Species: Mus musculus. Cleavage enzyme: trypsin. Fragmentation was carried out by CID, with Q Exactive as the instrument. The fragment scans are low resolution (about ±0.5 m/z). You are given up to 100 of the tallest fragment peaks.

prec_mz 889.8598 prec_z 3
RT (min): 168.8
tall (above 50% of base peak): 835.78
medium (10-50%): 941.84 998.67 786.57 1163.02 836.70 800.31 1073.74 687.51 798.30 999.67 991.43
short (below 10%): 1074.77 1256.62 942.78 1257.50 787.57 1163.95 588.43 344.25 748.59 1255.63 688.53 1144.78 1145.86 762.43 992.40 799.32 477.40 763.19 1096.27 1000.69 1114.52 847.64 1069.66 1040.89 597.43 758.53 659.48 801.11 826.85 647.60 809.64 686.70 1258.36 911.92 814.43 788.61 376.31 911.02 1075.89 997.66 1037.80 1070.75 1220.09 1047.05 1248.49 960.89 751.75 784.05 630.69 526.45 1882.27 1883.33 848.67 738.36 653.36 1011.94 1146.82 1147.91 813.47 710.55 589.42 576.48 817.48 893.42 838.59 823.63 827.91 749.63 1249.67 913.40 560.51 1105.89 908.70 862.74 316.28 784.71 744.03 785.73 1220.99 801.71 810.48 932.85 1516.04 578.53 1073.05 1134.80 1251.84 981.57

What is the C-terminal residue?
Lysine, symbol K.

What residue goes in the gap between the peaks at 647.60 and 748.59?
The gap equals 100.99 and corresponds to threonine (T), which has a residue mass of 101.05.

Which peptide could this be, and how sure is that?
[+229.1629]-NPFVVPDAPK[+229.1629]APEVTAVTK[+229.1629] - confident

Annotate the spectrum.
376.31: y1; 477.40: y2; 647.60: y4; 748.59: y5; 847.64: y6; 1073.74: y8; 1144.78: y9; 751.75: y10 2+; 800.31: y11 2+; 835.78: y12 2+; 941.84: y14 2+; 991.43: y15 2+; 1040.89: y16 2+; 1114.52: y17 2+; 1163.02: y18 2+; 344.25: b1; 588.43: b3; 687.51: b4; 786.57: b5; 998.67: b7; 1069.66: b8; 798.30: b11 2+; 911.02: b13 2+; 960.89: b14 2+; 1096.27: b17 2+; 1037.80: b16-H2O 2+; 659.48: a4; 758.53: a5; 589.42: b3 iso1; 688.53: b4 iso1; 749.63: y5 iso1; 787.57: b5 iso1; 848.67: y6 iso1; 999.67: b7 iso1; 1070.75: b8 iso1; 1074.77: y8 iso1

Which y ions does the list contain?
y1, y2, y4, y5, y6, y8, y9, y10, y11, y12, y14, y15, y16, y17 and y18.

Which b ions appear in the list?
b1, b3, b4, b5, b7, b8, b11, b13, b14 and b17.

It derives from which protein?
Titin (Ttn, A2ASS6), residues 24521 to 24539.